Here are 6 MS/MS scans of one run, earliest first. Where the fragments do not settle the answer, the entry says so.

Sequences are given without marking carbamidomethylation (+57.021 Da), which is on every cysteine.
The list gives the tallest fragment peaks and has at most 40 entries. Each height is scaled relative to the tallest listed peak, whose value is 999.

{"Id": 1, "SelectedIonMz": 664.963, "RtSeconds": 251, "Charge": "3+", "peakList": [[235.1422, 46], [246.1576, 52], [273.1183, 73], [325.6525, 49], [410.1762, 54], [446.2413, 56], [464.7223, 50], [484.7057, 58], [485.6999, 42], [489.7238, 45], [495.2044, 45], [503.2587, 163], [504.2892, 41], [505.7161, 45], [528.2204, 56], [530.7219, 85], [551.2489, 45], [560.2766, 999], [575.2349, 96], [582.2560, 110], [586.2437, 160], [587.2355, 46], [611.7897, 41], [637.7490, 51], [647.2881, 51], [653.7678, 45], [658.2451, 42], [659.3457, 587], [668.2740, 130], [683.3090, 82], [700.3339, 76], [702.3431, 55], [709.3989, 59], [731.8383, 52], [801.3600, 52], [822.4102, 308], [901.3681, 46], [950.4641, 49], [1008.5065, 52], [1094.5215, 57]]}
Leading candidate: YTDYDLEP[Oxidation]GTYSYYVK - 35%
Matched peaks: 659.3457 -> y5; 822.4102 -> y6 +Y; 611.7897 -> y10 2+; 658.2451 -> b5

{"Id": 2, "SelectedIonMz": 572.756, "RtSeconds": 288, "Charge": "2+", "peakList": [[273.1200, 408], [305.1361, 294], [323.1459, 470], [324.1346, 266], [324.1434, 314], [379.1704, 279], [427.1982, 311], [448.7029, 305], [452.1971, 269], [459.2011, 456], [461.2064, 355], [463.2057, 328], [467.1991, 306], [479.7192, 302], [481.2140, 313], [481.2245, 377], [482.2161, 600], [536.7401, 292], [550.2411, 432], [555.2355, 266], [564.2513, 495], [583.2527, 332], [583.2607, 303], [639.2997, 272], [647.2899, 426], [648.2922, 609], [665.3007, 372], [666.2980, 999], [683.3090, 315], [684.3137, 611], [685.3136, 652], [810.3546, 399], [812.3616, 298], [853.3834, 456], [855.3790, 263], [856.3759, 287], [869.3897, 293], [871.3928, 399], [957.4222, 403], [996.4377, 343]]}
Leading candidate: HSQSGQGQSTQ - 45%
Matched peaks: 463.2057 -> y4; 648.2922 -> y6 +QG; 810.3546 -> b8

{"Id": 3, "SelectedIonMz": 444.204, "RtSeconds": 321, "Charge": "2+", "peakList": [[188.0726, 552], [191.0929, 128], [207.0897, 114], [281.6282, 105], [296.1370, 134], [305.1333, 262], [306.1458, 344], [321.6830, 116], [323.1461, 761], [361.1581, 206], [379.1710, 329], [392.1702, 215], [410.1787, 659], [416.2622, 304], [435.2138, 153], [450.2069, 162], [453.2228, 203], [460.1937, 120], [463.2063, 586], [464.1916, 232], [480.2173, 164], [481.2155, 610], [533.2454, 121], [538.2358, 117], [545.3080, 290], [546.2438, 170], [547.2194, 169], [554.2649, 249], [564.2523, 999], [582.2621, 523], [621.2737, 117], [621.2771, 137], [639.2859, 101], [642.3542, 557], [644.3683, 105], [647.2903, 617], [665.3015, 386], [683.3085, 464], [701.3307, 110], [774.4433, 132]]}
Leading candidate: NAHSATTW - 99%
Elemental formula: C38H54N12O13; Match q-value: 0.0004; Cleavage: one end was not made by the enzyme
Matched peaks: 306.1458 -> y2 +TW; 323.1461 -> b3 +NAH; 410.1787 -> b4 +S; 481.2155 -> b5 +A; 582.2621 -> b6 +T; 683.3085 -> b7 +T; 305.1333 -> b3-H2O; 392.1702 -> b4-H2O; 463.2063 -> b5-H2O; 464.1916 -> b5-NH3; 564.2523 -> b6-H2O; 665.3015 -> b7-H2O; 453.2228 -> a5; 554.2649 -> a6; 296.1370 -> internal AHS

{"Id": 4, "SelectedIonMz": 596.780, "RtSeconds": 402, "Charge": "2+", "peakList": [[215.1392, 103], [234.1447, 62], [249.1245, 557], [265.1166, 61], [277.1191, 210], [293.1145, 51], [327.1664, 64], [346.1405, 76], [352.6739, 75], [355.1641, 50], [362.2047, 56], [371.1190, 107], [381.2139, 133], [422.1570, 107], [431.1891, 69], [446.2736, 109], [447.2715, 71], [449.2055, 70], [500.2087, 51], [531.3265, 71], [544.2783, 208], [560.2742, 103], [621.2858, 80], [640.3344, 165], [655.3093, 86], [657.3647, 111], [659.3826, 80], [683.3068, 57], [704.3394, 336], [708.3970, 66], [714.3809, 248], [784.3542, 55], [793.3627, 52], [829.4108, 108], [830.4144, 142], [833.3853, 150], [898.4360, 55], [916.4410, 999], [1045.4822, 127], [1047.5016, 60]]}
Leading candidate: FESN[Deamidated]GLYFSK - 99%
Elemental formula: C56H77N11O18; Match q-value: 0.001
Matched peaks: 234.1447 -> y2 +SK; 381.2139 -> y3 +F; 544.2783 -> y4 +Y; 657.3647 -> y5 +L; 714.3809 -> y6 +G; 829.4108 -> y7 +N[Deamidated]; 916.4410 -> y8 +S; 1045.4822 -> y9 +E; 277.1191 -> b2 +FE; 640.3344 -> y5-NH3; 898.4360 -> y8-H2O; 346.1405 -> b3-H2O; 249.1245 -> a2; 449.2055 -> internal N[Deamidated]GLY

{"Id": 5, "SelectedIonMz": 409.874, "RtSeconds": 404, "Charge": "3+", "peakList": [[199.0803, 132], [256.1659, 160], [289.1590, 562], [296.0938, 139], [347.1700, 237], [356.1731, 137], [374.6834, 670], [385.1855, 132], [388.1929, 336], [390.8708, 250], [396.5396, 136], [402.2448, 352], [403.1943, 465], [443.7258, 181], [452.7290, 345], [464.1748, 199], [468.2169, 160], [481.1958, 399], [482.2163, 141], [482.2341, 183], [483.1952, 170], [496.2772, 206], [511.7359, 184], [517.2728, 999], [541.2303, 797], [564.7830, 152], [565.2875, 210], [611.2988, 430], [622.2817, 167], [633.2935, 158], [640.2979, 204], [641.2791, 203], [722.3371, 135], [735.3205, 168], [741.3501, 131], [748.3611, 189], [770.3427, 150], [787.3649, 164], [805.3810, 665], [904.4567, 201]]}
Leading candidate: AVFQAAVDINR with an aluminium ion in place of three protons (+23.958 Da) (unlocalised) - 90%
Matched peaks: 289.1590 -> y2 +NR; 402.2448 -> y3 +I; 541.2303 -> y4 +D[Cation:Al]; 640.2979 -> y5 +V; 356.1731 -> y6 2+ +A; 517.2728 -> b5; 622.2817 -> y5-H2O; 347.1700 -> y6-H2O 2+

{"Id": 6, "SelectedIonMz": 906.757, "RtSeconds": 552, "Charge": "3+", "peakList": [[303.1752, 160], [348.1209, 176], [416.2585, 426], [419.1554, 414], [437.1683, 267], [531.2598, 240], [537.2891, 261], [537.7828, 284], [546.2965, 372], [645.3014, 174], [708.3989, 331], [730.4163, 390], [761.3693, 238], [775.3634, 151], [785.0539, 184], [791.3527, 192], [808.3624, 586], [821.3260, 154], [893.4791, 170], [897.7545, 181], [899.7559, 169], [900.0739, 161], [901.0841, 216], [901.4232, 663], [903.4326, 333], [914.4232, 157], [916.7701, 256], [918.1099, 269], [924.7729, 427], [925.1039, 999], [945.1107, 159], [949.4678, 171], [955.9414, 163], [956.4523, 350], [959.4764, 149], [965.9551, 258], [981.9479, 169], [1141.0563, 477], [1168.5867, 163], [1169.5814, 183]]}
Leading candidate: IGTCVNYPFYNNS[Dehydrated]DPTYNSILQR - 15%; or IGTCVNYPFYNNSD[Dehydrated]PTYNSILQR - 10%; or IGTCVNYPFYNNSDPT[Dehydrated]YNSILQR - 10%
Matched peaks, assuming the first: 303.1752 -> y2 +QR; 416.2585 -> y3 +L; 730.4163 -> y6 +NSI; 893.4791 -> y7 +Y; 546.2965 -> y9 2+ +PT; 955.9414 -> y16 2+; 531.2598 -> b5; 645.3014 -> b6 +N; 808.3624 -> b7 +Y; 537.2891 -> y9-H2O 2+; 537.7828 -> y9-NH3 2+; 901.0841 -> prec-NH3 3+; 901.4232 -> prec-NH3 3+ isotope

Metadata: The sample under study is from Acetivibrio thermocellus DSM 2360. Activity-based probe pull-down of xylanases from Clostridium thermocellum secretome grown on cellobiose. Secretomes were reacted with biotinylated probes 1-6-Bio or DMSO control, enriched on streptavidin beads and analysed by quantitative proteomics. Conditions of this sample: strain: DSM 2360; material: secretome; medium: MTC medium with cellobiose. Digestion protease: trypsin. Source instrument: timsTOF HT.